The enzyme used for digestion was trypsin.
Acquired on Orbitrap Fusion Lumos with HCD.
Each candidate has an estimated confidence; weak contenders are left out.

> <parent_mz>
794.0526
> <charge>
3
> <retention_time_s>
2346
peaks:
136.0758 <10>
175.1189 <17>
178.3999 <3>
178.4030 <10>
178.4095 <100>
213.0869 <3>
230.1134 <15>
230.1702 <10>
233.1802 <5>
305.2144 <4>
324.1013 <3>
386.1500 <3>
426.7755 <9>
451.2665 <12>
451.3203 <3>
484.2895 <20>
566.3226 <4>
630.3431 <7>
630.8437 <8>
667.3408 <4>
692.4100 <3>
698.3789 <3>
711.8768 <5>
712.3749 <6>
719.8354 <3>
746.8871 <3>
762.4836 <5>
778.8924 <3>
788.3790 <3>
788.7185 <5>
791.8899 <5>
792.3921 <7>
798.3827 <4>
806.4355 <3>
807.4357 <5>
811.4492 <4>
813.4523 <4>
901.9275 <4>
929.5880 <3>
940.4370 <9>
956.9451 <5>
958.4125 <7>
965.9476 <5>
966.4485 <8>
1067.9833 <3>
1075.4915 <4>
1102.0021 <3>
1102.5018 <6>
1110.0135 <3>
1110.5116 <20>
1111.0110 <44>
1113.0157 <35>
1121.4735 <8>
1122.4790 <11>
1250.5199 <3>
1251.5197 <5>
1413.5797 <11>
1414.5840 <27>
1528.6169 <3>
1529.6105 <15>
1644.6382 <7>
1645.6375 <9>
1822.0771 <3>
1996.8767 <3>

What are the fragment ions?
b3(2+) = 484.2895; y1 = 175.1189; y3 = 451.2665; y10 = 1413.5797; immonium Y = 136.0758; b2(2+) = 426.7755; b5(2+) isotope = 630.8437; y8 = 1121.4735; y7 = 958.4125; b7(2+) isotope = 792.3921; b5(2+) = 630.3431; b6(2+) isotope = 712.3749; p-NH3(3+) isotope = 788.7185; b6(2+) = 711.8768; b7(2+) = 791.8899; whole tag = 305.2144; y6 = 798.3827; y5 = 667.3408; y9 = 1250.5199; p-NH3(3+) = 788.3790; y11 = 1528.6169

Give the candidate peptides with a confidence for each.
1. (tmtpro)-K(tmtpro)DDYEYC(cam)MSEYLR (0.99)

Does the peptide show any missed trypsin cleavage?
It contains 1, located after K1.